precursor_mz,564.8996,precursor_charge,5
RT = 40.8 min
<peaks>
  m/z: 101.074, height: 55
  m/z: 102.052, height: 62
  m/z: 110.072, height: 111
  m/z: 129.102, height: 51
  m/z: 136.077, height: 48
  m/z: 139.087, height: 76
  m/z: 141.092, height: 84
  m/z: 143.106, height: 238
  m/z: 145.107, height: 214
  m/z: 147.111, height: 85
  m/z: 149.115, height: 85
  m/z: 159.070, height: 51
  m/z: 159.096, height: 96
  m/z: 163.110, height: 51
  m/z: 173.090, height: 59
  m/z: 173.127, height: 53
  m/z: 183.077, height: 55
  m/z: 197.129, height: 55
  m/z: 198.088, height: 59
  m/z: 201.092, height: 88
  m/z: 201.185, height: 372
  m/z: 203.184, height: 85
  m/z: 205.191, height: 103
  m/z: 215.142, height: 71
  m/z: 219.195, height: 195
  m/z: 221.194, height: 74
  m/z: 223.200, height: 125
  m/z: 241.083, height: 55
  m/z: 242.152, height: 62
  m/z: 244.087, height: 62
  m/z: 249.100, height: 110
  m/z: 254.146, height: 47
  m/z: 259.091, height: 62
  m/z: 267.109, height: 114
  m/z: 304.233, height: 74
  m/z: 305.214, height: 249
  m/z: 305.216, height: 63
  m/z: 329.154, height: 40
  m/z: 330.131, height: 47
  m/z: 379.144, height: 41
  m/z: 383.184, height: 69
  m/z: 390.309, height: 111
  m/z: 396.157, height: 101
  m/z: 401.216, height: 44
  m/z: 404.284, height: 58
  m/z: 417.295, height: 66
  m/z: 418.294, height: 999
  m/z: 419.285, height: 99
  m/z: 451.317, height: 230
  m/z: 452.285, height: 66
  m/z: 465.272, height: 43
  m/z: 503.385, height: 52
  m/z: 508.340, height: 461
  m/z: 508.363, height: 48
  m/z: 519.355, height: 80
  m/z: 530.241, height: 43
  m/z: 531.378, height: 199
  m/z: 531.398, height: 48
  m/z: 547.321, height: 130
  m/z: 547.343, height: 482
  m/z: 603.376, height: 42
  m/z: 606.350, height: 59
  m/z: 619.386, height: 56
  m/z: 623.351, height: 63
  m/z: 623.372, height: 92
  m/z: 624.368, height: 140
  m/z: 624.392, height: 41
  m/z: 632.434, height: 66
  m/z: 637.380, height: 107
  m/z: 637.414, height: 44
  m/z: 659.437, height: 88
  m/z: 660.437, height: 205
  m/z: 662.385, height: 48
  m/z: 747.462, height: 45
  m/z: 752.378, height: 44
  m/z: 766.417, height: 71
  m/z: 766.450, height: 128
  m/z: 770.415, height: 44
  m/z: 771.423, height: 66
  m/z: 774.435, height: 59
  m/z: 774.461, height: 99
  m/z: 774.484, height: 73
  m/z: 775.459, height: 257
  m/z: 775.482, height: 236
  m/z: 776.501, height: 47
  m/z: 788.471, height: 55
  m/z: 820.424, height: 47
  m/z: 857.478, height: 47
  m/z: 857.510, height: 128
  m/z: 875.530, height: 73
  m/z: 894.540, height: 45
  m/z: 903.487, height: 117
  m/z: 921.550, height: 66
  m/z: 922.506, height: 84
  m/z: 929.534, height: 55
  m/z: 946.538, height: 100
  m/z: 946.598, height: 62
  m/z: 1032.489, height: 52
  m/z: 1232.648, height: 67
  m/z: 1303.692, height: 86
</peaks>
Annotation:
- 110.072: imm(H)
- 305.214: whole tag
- 330.131: internal EEA
- 390.309: a1
- 418.294: b1
- 451.317: y1
- 508.340: y2
- 519.355: a2
- 547.343: b2
- 632.434: a3
- 637.380: y3
- 752.378: y11++
- 766.417: y4
- 788.471: b4
- 857.510: b5-H2O
- 875.530: b5
- 903.487: y5
- 929.534: b6-NH3
- 946.538: b6
- 1232.648: y8
- 1303.692: y9
Peptide call: (itraq8)-LELQSALEEAEASLEHEEGK(itraq8)
Probability: 99%
Elemental formula: C107[13C]14H198N30[15N]2O44
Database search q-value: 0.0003
Residues whose order the peaks leave open: L3-Q4, L7-E9, A10-E11, S13-E15

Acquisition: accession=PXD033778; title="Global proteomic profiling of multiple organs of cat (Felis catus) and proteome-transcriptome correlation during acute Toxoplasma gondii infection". The analysed material came from Felis catus. Conditions of this sample: time: 7 days post-infection. enzyme=trypsin. What were the spectra measured on? TripleTOF 5600.